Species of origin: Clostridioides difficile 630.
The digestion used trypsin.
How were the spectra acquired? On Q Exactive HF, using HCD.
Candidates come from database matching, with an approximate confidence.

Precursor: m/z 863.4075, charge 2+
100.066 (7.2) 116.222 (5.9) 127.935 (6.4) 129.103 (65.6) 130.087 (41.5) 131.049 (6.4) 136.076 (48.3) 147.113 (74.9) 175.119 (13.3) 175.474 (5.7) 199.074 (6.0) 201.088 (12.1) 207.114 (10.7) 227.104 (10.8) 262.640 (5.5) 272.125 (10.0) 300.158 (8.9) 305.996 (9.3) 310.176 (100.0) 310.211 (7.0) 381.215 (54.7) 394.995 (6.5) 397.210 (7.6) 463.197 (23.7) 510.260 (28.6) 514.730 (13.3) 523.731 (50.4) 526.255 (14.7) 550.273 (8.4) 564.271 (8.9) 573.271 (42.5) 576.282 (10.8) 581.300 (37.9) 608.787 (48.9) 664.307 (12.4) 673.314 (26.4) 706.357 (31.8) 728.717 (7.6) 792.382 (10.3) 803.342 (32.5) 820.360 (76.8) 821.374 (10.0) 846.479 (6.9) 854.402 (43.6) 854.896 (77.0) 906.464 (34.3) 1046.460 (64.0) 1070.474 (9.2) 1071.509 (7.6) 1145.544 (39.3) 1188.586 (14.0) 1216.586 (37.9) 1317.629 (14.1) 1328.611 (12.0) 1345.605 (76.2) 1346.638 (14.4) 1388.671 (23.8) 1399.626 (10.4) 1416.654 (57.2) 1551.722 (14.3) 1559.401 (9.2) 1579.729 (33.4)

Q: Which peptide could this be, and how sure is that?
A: QADREGYPEVAEAYK
Reliability: very high

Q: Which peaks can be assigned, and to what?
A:
310.176 → y2+
854.896 → prec-NH3++
820.360 → b7+
1345.605 → b12+
147.113 → y1+
129.103 → y1-H2O+
1046.460 → b9+
1416.654 → b13+
381.215 → y3+
523.731 → b9++
608.787 → b11++
136.076 → immonium Y
854.402 → prec-H2O++
573.271 → b10++
130.087 → y1-NH3+
1145.544 → b10+
581.300 → y5+
1216.586 → b11+
906.464 → y8+
1579.729 → b14+
803.342 → b7-NH3+
706.357 → y12++
510.260 → y4+
673.314 → b12++
526.255 → y9-H2O++
1551.722 → a14+
514.730 → b9-H2O++
664.307 → b12-H2O++
201.088 → int(AE)
1328.611 → b12-NH3+
227.104 → int(PE)
1399.626 → b13-NH3+
792.382 → y7-NH3+
272.125 → int(AEA)
564.271 → y5-NH3+
300.158 → int(EVA)
397.210 → int(PEVA)

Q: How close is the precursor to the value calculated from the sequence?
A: The theoretical m/z is 863.4076, which gives an error of -0.1 ppm.

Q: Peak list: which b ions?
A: b7, b9, b10, b11, b12, b13 and b14.

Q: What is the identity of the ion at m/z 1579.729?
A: The identity of the m/z 1579.729 peak is b14+: the first 14 residues (QADREGYPEVAEAY), charge 1+.